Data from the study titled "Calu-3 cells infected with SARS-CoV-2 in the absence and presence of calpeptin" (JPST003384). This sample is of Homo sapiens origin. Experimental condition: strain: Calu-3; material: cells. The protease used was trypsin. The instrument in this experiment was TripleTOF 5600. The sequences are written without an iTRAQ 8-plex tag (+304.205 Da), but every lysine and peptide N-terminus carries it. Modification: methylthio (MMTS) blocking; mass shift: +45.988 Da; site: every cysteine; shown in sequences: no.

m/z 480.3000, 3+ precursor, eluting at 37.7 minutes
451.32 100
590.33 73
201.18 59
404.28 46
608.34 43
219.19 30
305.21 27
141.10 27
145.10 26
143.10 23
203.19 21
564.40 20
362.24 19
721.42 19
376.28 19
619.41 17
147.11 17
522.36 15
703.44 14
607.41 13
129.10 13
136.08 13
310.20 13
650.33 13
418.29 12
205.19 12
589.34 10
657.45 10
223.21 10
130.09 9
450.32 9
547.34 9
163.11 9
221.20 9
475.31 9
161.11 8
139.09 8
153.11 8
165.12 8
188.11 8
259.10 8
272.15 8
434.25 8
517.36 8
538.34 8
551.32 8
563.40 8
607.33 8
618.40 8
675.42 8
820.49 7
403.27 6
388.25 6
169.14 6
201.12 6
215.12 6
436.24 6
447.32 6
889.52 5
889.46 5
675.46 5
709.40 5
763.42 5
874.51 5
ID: VM[+15.9949]GLVPAK
Estimated confidence: 99%
Close rivals: n/a
Mods: oxidation on M2
Calculated monoisotopic mass: 1437.8839 Da
Mass error: -4.0 ppm
Bonds covered: 7 of 7
From protein: Fatty acid synthase (FASN, P49327)
Protein's organism: Homo sapiens
Precursor neutral mass: 1437.878 Da
Order not fixed by the main ion series: none
Ions assigned:
451.32: y1
522.36: y2
619.41: y3
310.20: y3++
404.28: b1
551.32: b2
608.34: b3
721.42: b4
820.49: b5
590.33: b3-H2O
376.28: a1
305.21: intact tag